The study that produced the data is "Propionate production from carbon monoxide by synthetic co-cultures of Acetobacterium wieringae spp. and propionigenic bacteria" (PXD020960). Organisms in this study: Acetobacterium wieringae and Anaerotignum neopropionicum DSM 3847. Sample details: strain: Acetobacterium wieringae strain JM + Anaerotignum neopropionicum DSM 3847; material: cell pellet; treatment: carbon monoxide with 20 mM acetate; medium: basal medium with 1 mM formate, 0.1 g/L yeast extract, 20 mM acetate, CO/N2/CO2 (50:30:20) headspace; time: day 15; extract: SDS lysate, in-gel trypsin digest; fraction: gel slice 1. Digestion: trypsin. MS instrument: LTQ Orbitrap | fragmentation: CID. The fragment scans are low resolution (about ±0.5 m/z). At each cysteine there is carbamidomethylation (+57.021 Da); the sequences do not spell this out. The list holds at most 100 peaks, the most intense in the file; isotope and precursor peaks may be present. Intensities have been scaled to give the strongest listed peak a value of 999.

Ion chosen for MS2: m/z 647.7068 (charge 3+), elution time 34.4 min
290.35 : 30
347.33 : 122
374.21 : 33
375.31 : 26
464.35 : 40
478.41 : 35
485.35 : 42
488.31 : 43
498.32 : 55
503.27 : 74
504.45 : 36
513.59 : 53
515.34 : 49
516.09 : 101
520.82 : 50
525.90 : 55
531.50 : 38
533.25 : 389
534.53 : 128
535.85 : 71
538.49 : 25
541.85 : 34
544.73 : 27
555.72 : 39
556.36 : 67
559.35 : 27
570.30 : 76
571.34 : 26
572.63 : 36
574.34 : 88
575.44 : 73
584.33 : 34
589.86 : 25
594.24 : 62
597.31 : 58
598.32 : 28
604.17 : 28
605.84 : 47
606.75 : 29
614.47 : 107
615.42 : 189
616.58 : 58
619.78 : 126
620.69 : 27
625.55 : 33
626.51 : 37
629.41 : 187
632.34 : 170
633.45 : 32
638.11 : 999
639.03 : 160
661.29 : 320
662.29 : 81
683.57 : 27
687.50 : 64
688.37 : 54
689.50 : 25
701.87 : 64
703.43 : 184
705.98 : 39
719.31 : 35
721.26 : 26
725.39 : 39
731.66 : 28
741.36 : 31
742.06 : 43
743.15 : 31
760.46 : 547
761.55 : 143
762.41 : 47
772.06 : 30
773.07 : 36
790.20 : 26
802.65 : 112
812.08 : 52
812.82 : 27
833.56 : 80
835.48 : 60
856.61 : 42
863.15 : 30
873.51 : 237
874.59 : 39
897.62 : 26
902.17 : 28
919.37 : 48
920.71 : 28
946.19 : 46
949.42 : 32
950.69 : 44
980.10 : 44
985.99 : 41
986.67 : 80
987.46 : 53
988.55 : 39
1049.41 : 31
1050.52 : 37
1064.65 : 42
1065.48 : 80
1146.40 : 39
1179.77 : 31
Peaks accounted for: y5 = 531.50 | y11-H2O^2 or b9^2 = 534.53 | b11^2 = 619.78 | y6-NH3 = 629.41 | y7 = 703.43 | y8 = 802.65 | y9 = 873.51 | y9+i = 874.59 | y10 = 986.67
Putative peptide: RVEKVEDVLAVGDIVTAK
P(correct): 99%
Other contenders: none
Elemental formula: C85H149N23O28
Calculated monoisotopic mass: 1940.0942 Da
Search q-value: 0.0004
Protein match: Polyribonucleotide nucleotidyltransferase (pnp, A0A136WDG9)
Position in protein: 667-684